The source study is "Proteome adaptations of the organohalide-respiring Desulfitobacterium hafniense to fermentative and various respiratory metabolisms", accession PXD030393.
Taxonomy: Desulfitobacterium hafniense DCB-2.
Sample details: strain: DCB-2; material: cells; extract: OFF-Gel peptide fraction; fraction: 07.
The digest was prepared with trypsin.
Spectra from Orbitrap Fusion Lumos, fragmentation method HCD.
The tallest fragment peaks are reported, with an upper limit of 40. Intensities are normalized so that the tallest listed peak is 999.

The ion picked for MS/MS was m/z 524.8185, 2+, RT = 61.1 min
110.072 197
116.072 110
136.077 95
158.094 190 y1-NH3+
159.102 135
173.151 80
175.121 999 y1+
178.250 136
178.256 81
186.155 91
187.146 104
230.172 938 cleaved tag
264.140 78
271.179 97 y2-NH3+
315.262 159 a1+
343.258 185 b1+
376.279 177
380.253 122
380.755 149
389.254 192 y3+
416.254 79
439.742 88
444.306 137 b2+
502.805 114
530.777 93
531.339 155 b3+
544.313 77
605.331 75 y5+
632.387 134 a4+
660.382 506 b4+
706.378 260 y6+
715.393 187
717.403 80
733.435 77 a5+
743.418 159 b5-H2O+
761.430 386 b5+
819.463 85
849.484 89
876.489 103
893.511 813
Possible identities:
  [+229.1629]-ITSETIR | high
Calculated mass: 1047.6127 Da; Precursor mass error: +9.3 ppm; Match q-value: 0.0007; Order not shown by the fragments: none